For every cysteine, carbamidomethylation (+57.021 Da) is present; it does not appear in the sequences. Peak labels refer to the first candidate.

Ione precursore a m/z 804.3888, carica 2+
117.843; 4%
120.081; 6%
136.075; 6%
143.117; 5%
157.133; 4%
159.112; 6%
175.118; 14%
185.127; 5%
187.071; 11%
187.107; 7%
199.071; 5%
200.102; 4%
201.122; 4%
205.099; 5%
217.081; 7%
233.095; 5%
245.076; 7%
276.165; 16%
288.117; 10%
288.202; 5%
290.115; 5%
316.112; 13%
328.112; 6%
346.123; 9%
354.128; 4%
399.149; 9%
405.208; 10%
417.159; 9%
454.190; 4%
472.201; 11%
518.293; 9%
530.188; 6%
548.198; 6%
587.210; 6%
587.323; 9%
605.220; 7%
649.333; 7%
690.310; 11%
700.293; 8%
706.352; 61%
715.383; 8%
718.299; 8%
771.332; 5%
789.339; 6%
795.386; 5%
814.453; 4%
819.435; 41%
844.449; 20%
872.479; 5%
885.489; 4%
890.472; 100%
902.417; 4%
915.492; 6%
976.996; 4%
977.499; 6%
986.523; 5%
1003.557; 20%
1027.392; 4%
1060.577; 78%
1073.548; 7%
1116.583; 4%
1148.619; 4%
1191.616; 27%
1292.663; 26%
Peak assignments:
- 175.118: y1
- 276.165: y2
- 405.208: y3
- 518.293: y4
- 649.333: y5
- 706.352: y6
- 819.435: y7
- 890.472: y8
- 1003.557: y9
- 1060.577: y10
- 1191.616: y11
- 1292.663: y12
- 187.071: b2
- 316.112: b3
- 417.159: b4
- 548.198: b5
- 605.220: b6
- 718.299: b7
- 789.339: b8
- 902.417: b9
- 986.523: y9-NH3
- 399.149: b4-H2O
- 530.188: b5-H2O
- 587.210: b6-H2O
- 700.293: b7-H2O
- 771.332: b8-H2O
- 288.117: a3
- 690.310: a7
- 795.386: precursor-H2O^2
- 157.133: int(IA-CO)
- 185.127: int(IA)
- 205.099: int(TM-CO)
- 217.081: int(N[Deamidated]E-CO)
- 233.095: int(TM)
- 245.076: int(N[Deamidated]E)
- 290.115: int(TMG)
- 328.112: int(N[Deamidated]ET-H2O)
- 346.123: int(N[Deamidated]ET)
Ranked matches:
1) AN[Deamidated]ETMGIALGMIETR, probability 98%
Formula: C66H114N18O24S2
Mass error: -4.0 ppm
Share of listed intensity explained: 79%
Bonds covered: 13 of 14
Precursor neutral mass: 1606.763 Da

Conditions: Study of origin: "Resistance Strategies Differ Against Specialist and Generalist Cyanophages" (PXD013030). Sample conditions: organism: Synechococcus; treatment: cyanophage infection. Peptides were generated by digestion with trypsin. Instrument: Q Exactive; fragmentation: HCD.